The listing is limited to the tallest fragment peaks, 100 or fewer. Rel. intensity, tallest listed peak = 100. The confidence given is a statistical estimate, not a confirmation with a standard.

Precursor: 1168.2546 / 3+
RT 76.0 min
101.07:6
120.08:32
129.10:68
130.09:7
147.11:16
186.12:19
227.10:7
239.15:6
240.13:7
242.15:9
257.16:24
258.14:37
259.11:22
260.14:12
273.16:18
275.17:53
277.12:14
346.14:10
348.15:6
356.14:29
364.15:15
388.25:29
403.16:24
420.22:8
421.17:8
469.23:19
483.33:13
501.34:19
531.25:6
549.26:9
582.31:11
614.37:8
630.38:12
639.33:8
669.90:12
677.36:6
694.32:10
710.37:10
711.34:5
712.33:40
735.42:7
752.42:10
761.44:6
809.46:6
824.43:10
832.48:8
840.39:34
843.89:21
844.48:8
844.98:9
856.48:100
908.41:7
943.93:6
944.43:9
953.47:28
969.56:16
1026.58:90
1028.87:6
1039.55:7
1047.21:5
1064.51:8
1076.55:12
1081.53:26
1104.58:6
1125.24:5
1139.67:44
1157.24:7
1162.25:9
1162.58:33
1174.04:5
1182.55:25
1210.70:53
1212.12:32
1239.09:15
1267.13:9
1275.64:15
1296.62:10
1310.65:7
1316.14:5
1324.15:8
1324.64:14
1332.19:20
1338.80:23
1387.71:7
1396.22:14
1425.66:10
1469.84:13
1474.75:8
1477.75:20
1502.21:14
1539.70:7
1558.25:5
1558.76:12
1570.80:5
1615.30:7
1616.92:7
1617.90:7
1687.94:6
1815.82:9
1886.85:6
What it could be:
* [Acetyl]-SFSGKYQLQSQENFEAFMKAIGLPEELIQK, probability 0.99
Modifications: acetylation on the N-terminus | Monoisotopic mass: 3501.7490 Da | From protein: Fatty acid-binding protein, liver (FABP1, P07148) | Position in protein: 2-31 | Precursor neutral mass: 3501.742 Da | Residues whose order the peaks leave open: S10-Q11, P24-E25
What each peak is: 856.48 (y7), 1026.58 (y9), 129.10 (y1-H2O), 1210.70 (y11), 275.17 (y2), 1139.67 (y10), 712.33 (b6), 258.14 (y2-NH3), 840.39 (b7), 1162.58 (precursor-NH3^3), 120.08 (imm(F)), 356.14 (int. PEE), 388.25 (y3), 953.47 (b8), 1081.53 (b9), 1182.55 (b20^2), 257.16 (y2-H2O), 403.16 (b4-H2O), 1338.80 (y12), 259.11 (b2-H2O), 843.89 (b14^2), 1477.75 (y25^2), 1332.19 (y23^2), 186.12 (int. GK), 469.23 (int. LPEE), 501.34 (y4), 273.16 (int. SGK), 969.56 (y8), 147.11 (y1), 364.15 (b3), 1275.64 (y22^2), 1239.09 (b21^2), 1324.64 (b23^2 isotope), 277.12 (b2), 1396.22 (y24^2), 483.33 (y4-H2O), 1469.84 (y13), 1558.76 (b27^2 isotope), 630.38 (y5), 669.90 (y12^2), 260.14 (int. MK), 582.31 (int. PEELI), 346.14 (b3-H2O), 1425.66 (b12), 710.37 (int. PEELIQ), 1296.62 (b11), 694.32 (b6-H2O), 1162.25 (precursor-H2O^3), 242.15 (int. QL), 844.98 (y15^2 isotope), 1267.13 (y22-NH3^2), 549.26 (b5), 1815.82 (b15), 944.43 (b16^2 isotope), 420.22 (int. KYQ), 844.48 (y15^2), 1064.51 (b9-NH3), 1324.15 (b23^2), 421.17 (b4), 735.42 (y13^2), 1387.71 (y24-NH3^2), 908.41 (b15^2), 1039.55 (y18^2), 130.09 (y1-NH3), 1539.70 (b13), 227.10 (int. PE), 1616.92 (y14), 1687.94 (y15), 101.07 (imm(Q)), 348.15 (b6-NH3^2), 531.25 (b5-H2O), 1886.85 (b16), 943.93 (b16^2), 1174.04 (b20-NH3^2), 1558.25 (b27^2), 1125.24 (y29^3), 1047.21 (y27^3)

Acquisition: Species: Homo sapiens. Sample details: clinical group: histologically normal; time: fetal; material: liver; extract: SDS-PAGE gel protein fractionation; method: gel fractionation, LTQ Orbitrap Velos; fraction: 27. Enzymatic digestion was performed using trypsin. Fragmentation method: HCD.